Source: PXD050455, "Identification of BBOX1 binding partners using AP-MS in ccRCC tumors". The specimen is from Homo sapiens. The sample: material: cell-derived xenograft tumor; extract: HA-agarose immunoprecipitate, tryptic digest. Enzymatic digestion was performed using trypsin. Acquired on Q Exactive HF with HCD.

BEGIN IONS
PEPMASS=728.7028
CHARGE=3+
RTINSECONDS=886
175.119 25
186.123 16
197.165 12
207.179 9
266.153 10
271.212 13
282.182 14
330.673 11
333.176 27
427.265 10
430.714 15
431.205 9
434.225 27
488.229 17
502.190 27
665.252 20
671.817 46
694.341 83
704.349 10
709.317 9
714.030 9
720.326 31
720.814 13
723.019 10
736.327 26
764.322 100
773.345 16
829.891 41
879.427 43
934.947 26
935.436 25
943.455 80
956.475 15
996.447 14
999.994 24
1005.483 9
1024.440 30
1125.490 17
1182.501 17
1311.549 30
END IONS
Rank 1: K[Carbamidomethyl]IQVLQQQADDAEERAER
Probability correct: 60%
Other possibilities: [Carbamidomethyl]-KIQVLQQQADDAEERAER - 30%
Too few site-determining ions to place the modification firmly.
Assignments, taking the likeliest candidate: y1 = 175.119; y4^2+ = 266.153; a2 = 271.212; b2-17 = 282.182; y5^2+ = 330.673; b3 = 427.265; y7^2+ = 430.714; y8^2+ = 488.229; y12^2+ = 709.317; p-17^3+ = 723.019; y13^2+ = 773.345; y14^2+ = 829.891; y15^2+ = 879.427; y16-17^2+ = 934.947; y16^2+ = 943.455; y17^2+ = 999.994; b17^2+ = 1005.483